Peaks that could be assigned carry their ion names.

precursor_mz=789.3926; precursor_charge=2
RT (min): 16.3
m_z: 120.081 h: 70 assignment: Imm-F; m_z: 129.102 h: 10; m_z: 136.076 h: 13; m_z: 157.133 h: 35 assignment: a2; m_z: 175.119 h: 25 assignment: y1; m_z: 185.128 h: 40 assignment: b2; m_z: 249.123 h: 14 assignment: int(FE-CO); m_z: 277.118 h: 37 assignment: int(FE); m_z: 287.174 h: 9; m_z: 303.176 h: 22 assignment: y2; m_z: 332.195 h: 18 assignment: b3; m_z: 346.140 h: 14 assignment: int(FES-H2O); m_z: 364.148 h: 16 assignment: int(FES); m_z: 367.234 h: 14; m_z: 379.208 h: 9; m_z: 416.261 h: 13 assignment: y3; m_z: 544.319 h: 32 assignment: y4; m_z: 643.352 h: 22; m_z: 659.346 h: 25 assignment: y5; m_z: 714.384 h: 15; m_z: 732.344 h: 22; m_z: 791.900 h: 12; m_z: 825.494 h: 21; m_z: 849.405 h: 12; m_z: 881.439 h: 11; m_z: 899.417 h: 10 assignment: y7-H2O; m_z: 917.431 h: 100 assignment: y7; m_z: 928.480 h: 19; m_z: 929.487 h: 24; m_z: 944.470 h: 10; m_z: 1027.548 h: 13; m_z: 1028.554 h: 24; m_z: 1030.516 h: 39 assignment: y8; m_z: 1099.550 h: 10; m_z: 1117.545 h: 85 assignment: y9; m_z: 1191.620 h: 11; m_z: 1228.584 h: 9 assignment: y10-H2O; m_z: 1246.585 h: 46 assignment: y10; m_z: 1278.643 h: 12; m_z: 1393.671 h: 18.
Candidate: ALFESIEEDQIQR (99%)
Mods: none
Molecular formula: C68H108N18O25
Calculated mass: 1576.7733 Da
Mass error: -1.7 ppm
Matched intensity: 68%
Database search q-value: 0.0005
Observed mass: 1576.771 Da
Order taken from the database: A1-L2

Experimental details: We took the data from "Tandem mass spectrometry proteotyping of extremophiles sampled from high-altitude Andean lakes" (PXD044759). Cells grown in liquid culture; proteins loaded on SP3 beads, reduced, alkylated and trypsin-digested; peptides analysed by shotgun LC-MS/MS on a Q Exactive HF. The sample: organism: unclassified Chromatiaceae bacterium; strain: isolate SS13; material: cells. The protease used was trypsin. Acquired on Q Exactive HF.